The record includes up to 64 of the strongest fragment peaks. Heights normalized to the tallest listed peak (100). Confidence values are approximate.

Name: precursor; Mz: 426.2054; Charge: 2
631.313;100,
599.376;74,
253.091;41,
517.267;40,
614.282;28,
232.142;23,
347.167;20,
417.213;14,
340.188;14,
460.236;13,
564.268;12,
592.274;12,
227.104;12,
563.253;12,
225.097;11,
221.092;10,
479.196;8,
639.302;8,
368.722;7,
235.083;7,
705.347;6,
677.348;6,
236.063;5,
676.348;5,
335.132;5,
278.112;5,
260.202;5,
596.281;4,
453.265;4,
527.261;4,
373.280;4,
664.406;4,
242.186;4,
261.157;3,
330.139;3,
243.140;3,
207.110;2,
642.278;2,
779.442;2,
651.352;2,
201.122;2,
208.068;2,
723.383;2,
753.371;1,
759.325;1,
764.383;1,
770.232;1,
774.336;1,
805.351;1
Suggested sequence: GYNGLDGR 0.90
Modifications: none; Chemical formula: C35H54N12O13; Calculated monoisotopic mass: 850.3933 Da; Bond coverage: 4 of 7; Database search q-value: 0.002; Precursor neutral mass: 850.396 Da; Residues whose order the peaks leave open: G1-Y2, G4-L5, G7-R8
Peak assignments: 232.142 -> y2, 347.167 -> y3, 517.267 -> y5, 631.313 -> y6, 221.092 -> b2, 335.132 -> b3, 330.139 -> y3-17, 614.282 -> y6-17, 278.112 -> internal-YN

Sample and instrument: The sample was sourced from Oncorhynchus mykiss. Conditions of this sample: material: posterior intestinal mucosa; treatment: Yersinia ruckeri biotype 2 (A7959-11) bath exposure; time: 3 days post exposure; extract: FASP tryptic digest. Digestion protease: trypsin. Source instrument: TripleTOF 5600.